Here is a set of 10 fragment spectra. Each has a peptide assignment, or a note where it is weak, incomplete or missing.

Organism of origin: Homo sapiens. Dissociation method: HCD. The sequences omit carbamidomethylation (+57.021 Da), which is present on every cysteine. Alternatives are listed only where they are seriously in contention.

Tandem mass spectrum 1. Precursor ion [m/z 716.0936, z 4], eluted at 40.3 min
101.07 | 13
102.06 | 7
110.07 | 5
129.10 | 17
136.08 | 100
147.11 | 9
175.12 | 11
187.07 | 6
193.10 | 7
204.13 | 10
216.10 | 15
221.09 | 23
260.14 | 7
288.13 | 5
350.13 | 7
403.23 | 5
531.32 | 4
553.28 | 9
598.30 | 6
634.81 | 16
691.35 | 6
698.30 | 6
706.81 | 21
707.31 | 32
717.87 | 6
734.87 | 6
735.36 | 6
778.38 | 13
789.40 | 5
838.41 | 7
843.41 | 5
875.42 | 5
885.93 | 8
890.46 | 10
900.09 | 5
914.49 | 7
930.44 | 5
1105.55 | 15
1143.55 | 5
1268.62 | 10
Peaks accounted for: 101.07: immonium Q; 102.06: immonium E; 129.10: y1-H2O; 136.08: immonium Y; 147.11: y1; 187.07: GE internal; 193.10: a2; 204.13: y2; 216.10: SQ internal; 221.09: b2; 350.13: b3; 403.23: y4; 531.32: y5; 553.28: y10^2; 634.81: y11^2; 691.35: y12^2; 734.87: y13^2; 735.36: y13^2 iso1; 778.38: y14^2; 789.40: y7; 885.93: y16^2; 890.46: y8; 900.09: y25^3; 1105.55: y10; 1268.62: y11
Peptide call: YGEN[Deamidated]GVQKDVSQSSIYSQTEEKAQGK - 0.60; YGENGVQKDVSQSSIYSQTEEKAQGK via the M+1 peak - 0.30; YGENGVQ[Deamidated]KDVSQSSIYSQTEEKAQGK - 0.05
Precursor neutral mass: 2860.345 Da

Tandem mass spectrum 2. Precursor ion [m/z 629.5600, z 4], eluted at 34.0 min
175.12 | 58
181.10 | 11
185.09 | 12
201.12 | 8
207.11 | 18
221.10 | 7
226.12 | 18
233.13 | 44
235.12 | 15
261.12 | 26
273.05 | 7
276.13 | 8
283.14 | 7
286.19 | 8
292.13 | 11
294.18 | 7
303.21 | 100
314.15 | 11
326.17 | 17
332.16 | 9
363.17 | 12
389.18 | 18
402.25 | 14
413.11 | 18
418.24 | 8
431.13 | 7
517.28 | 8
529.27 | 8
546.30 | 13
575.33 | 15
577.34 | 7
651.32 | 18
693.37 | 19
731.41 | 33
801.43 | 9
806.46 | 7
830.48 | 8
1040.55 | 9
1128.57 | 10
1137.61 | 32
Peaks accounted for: 175.12: y1; 185.09: PS internal; 226.12: PQ internal; 233.13: a2; 235.12: HP internal; 261.12: b2; 276.13: FQ internal; 286.19: y2-NH3; 292.13: YQ internal; 303.21: y2; 314.15: PSF-H2O internal; 332.16: PSF internal; 389.18: PYQ internal; 418.24: y3; 529.27: y4-NH3; 546.30: y4; 693.37: y5; 806.46: y6; 1040.55: y8; 1137.61: y9
Peptide call: YPYQSFQTPQHPSFLFQDKR via the M+1 peak - 0.70; YPYQSFQ[Deamidated]TPQHPSFLFQDKR - 0.05; YPYQ[Deamidated]SFQTPQHPSFLFQDKR - 0.05; YPYQSFQTPQ[Deamidated]HPSFLFQDKR - 0.05
Precursor neutral mass: 2514.211 Da (M+1 peak)

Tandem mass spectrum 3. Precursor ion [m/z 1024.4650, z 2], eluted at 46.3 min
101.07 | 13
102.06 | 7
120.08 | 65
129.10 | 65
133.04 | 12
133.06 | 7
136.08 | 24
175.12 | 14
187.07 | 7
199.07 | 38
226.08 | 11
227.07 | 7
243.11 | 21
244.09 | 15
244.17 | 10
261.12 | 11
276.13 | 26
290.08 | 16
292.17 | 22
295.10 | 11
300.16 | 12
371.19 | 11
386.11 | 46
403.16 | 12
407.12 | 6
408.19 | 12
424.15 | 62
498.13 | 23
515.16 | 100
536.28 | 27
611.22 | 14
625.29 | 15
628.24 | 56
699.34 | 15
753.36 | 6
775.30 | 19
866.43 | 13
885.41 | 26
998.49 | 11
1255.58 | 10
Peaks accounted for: 101.07: a1; 102.06: immonium E; 120.08: immonium F; 133.04: immonium C(cam); 133.06: y1; 136.08: immonium Y; 187.07: GE internal; 226.08: b2-NH3; 243.11: b2; 244.09: y2-NH3; 261.12: y2; 276.13: FQ internal; 290.08: CE internal; 292.17: YK internal; 300.16: LGE internal; 371.19: EQL internal; 386.11: b3-NH3; 403.16: CEL internal; 408.19: y3; 515.16: b4-NH3; 536.28: y4; 628.24: b5-NH3; 699.34: y5; 775.30: b6-NH3; 885.41: y7; 998.49: y8; 1255.58: y10
Peptide call: QNCELFEQLGEYKFQN via the M+1 peak - 0.85
Modifications: only the fixed ones
Share of listed intensity explained: 68%
Precursor neutral mass: 2046.915 Da (M+1 peak)
Residues the ladder does not order: Q1-N2, C3-F6, E7-Q8, G10-E11

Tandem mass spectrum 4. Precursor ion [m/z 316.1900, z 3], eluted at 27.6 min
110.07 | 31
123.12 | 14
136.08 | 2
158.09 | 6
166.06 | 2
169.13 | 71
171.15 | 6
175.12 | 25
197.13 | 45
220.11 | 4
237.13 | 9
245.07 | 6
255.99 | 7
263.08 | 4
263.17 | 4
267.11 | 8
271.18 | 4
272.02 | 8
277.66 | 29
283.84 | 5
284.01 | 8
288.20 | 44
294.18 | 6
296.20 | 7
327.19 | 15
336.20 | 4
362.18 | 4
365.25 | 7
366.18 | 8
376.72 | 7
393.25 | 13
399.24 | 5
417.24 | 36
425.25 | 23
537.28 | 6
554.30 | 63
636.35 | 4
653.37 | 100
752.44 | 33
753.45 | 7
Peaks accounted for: 110.07: immonium H; 158.09: y1-NH3; 169.13: PV-CO internal; 175.12: y1; 197.13: PV internal; 237.13: VH internal; 267.11: HE internal; 271.18: y2-NH3; 277.66: y4^2; 283.84: y7^3; 288.20: y2; 294.18: b3; 296.20: PVV internal; 327.19: y5^2; 336.20: VVH internal; 365.25: a4; 366.18: VHE internal; 376.72: y6^2; 393.25: b4; 399.24: y3-H2O; 417.24: y3; 425.25: y7^2; 537.28: y4-NH3; 554.30: y4; 636.35: y5-NH3; 653.37: y5; 752.44: y6
Peptide call: PPVVHELR - 0.90
Modifications: none
Precursor error: +9.0 ppm
Share of listed intensity explained: 89%
Precursor neutral mass: 945.548 Da
Residues the ladder does not order: none

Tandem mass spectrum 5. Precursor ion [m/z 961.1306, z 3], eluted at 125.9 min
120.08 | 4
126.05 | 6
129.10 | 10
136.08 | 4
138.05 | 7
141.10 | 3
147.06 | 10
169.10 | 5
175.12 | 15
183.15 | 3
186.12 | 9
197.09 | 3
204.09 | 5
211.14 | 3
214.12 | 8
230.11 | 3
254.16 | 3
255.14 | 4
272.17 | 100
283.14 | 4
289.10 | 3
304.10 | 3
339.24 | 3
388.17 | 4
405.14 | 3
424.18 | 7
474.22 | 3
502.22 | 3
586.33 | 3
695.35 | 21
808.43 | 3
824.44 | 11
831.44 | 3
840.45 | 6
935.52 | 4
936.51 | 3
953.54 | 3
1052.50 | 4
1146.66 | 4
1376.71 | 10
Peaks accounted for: 120.08: immonium F; 175.12: y1; 183.15: LP-CO internal; 197.09: b2-H2O; 211.14: LP internal; 254.16: y2-H2O; 255.14: y2-NH3; 272.17: y2; 339.24: PIK internal; 424.18: PPND internal; 695.35: y6; 808.43: y7; 824.44: y14^2; 936.51: y8; 1146.66: y10
Peptide call: VDCERTCAQ[Deamidated]LPPCFPIKIPPNDPR - 0.85; VDCERTCAQLPPCFPIKIPPNDPR via the M+1 peak - 0.05
Modifications: deamidation on Q9
Precursor error: -0.7 ppm
Share of listed intensity explained: 60%
Precursor neutral mass: 2880.370 Da
Residues the ladder does not order: V1-L10, P11-F14, P15-I16, P19-D22

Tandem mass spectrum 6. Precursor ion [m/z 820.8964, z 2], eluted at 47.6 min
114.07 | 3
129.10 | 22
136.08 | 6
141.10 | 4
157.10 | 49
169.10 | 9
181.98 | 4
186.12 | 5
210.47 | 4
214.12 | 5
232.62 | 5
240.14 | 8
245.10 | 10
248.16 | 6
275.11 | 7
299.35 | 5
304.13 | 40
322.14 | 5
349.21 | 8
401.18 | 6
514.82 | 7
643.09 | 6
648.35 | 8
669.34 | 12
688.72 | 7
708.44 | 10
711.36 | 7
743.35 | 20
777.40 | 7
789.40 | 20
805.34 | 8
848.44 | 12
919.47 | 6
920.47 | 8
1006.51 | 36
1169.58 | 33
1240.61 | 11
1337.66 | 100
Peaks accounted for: 129.10: a2; 136.08: immonium Y; 141.10: PA-CO internal; 157.10: b2; 169.10: PA internal; 240.14: b3-CH4SO; 245.10: M[Oxidation]P internal; 248.16: y2; 304.13: b3; 322.14: AYS internal; 349.21: y3; 401.18: b4; 648.35: y6; 669.34: y13^2; 777.40: y7; 848.44: y8; 919.47: y9; 1006.51: y10; 1169.58: y11; 1240.61: y12; 1337.66: y13
Peptide call: GVM[Oxidation]PAYSAAEDALTTK - 0.99
Modifications: oxidation on M3
Precursor error: +1.2 ppm
Share of listed intensity explained: 76%
Precursor neutral mass: 1639.778 Da
Residues the ladder does not order: G1-V2, D11-L13, T15-K16

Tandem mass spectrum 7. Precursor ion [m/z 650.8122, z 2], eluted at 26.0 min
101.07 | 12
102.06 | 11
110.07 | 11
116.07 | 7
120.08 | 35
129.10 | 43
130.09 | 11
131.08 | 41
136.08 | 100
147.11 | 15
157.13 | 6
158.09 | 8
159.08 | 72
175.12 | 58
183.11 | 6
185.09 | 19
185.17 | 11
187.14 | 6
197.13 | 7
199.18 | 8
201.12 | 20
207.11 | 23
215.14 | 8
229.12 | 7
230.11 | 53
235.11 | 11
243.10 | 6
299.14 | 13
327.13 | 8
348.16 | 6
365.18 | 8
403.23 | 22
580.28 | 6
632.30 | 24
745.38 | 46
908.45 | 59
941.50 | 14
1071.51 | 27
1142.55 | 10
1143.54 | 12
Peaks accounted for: 131.08: a2; 136.08: immonium Y; 158.09: y1-NH3; 159.08: b2; 175.12: y1; 201.12: DL-CO internal; 207.11: AY-CO internal; 229.12: DL internal; 230.11: b3; 235.11: AY internal; 299.14: YY-CO internal; 327.13: YY internal; 403.23: y3; 632.30: y5; 745.38: y6; 908.45: y7; 1071.51: y8; 1142.55: y9
Peptide call: SAAYYLNDLDR - 0.99
Modifications: none
Precursor error: +0.2 ppm
Share of listed intensity explained: 69%
Precursor neutral mass: 1299.610 Da
Residues the ladder does not order: S1-A2, N7-D8, L9-D10

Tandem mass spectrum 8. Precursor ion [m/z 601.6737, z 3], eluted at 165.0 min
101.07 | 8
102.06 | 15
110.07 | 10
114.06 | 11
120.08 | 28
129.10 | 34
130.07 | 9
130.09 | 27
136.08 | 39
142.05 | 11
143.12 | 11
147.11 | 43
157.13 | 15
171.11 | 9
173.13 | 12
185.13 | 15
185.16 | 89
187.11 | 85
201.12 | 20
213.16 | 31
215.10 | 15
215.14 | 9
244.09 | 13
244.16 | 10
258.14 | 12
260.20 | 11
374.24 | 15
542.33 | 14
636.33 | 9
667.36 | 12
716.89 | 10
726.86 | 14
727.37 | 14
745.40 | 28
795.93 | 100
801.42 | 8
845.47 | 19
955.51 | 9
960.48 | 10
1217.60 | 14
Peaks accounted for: 102.06: immonium E; 120.08: immonium F; 129.10: y1-H2O; 130.09: y1-NH3; 147.11: y1; 173.13: VT-CO internal; 185.16: a2; 201.12: VT internal; 213.16: b2; 258.14: VTG internal; 260.20: y2; 374.24: y3; 636.33: y5; 667.36: y11^2; 716.89: y12^2; 745.40: y13^2; 795.93: y14^2; 845.47: y15^2
Peptide call: IVTGVEQ[Deamidated]GRLIFDNLK - 0.98
Modifications: deamidation on Q7
Precursor error: +3.0 ppm
Share of listed intensity explained: 59%
Precursor neutral mass: 1801.999 Da
Residues the ladder does not order: E6-I11, F12-D13

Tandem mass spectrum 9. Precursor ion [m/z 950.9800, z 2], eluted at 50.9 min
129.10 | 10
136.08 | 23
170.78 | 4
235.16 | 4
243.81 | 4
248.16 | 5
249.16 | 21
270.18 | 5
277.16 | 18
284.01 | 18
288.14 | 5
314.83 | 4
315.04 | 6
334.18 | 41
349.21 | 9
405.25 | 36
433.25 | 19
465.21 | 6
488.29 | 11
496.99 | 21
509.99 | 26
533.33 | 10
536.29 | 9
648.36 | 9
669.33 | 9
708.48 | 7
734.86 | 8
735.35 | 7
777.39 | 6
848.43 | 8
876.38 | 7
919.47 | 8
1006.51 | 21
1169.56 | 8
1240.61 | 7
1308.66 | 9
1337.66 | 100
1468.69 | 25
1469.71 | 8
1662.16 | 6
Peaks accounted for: 129.10: y1-H2O; 136.08: immonium Y; 248.16: y2; 249.16: a2; 270.18: LGV internal; 277.16: b2; 288.14: GVM internal; 334.18: b3; 349.21: y3; 405.25: a4; 433.25: b4; 533.33: y5; 648.36: y6; 669.33: y13^2; 734.86: y14^2; 777.39: y7; 848.43: y8; 919.47: y9; 1006.51: y10; 1169.56: y11; 1240.61: y12; 1337.66: y13; 1468.69: y14
Peptide call: YLGVMPAYSAAEDALTTK - 0.90
Modifications: none
Precursor error: +8.7 ppm
Share of listed intensity explained: 72%
Precursor neutral mass: 1899.945 Da
Residues the ladder does not order: Y1-L2, A14-L15, T17-K18

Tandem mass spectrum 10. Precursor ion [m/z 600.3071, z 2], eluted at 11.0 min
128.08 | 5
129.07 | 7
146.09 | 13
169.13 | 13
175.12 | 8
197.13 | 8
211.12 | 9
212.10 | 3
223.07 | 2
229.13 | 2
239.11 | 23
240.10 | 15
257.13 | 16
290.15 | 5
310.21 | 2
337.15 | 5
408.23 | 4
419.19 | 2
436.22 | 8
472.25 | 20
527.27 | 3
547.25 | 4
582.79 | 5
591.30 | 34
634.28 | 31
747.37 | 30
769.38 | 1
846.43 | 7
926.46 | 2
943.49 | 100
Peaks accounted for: 169.13: PV-CO internal; 175.12: y1; 197.13: PV internal; 229.13: a2; 239.11: b2-H2O; 240.10: b2-NH3; 257.13: b2; 290.15: y2; 310.21: PVI internal; 337.15: b3-NH3; 419.19: y3; 436.22: b4-NH3; 472.25: y8^2; 527.27: y9-H2O^2; 547.25: y4; 591.30: precursor-H2O^2; 634.28: y5; 747.37: y6; 846.43: y7; 926.46: y8-NH3; 943.49: y8
Peptide call: QQPVISQEDR - 0.99
Modifications: none
Precursor error: +4.5 ppm
Share of listed intensity explained: 87%
Precursor neutral mass: 1198.600 Da
Residues the ladder does not order: none